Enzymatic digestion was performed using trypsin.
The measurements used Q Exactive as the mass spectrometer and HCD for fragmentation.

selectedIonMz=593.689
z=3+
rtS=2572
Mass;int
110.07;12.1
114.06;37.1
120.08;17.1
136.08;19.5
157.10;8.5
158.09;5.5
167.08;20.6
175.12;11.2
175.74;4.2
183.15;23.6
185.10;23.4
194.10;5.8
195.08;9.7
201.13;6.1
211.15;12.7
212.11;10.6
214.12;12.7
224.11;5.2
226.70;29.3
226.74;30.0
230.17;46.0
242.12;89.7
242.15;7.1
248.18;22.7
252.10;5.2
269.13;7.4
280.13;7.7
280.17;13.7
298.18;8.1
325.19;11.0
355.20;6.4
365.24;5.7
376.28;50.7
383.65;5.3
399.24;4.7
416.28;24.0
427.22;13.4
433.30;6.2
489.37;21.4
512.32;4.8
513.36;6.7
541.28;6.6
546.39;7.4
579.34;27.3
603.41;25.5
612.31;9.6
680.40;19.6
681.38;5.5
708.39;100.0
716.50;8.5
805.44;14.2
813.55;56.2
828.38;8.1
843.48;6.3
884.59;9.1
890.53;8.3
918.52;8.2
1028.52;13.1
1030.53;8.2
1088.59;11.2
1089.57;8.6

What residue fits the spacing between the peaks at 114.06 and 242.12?
The gap is 128.06, which matches glutamine (Q), residue mass 128.06.

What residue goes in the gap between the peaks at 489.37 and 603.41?
A gap of 114.04 fits asparagine (N), residue mass 114.04.

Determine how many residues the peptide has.
A total of 14 residues.

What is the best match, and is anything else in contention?
[Acetyl]-AQIPSLENAPLNLK[TMT6plex]
Confidence in the match: near certain, 99%

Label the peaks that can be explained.
376.28 -> y1+ | 489.37 -> y2+ | 603.41 -> y3+ | 716.50 -> y4+ | 813.55 -> y5+ | 884.59 -> y6+ | 114.06 -> b1+ | 242.12 -> b2+ | 355.20 -> b3+ | 224.11 -> b2-H2O+ | 214.12 -> a2+ | 280.17 -> IPS-H2O internal | 298.18 -> IPS internal | 325.19 -> PLN internal | 427.22 -> PSLE internal | 541.28 -> PSLEN internal | 612.31 -> PSLENA internal | 230.17 -> whole tag

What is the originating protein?
Vacuolar protein-sorting-associated protein 33 homolog (VPS33, Q94KJ7), residues 2 to 15 (not unique: other genes encoding it, 2).

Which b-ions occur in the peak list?
b1, b2 and b3.

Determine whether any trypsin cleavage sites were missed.
Missed cleavages: none.

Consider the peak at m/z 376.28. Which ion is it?
m/z 376.28 corresponds to y1+, i.e. the last residue (K), charge 1+.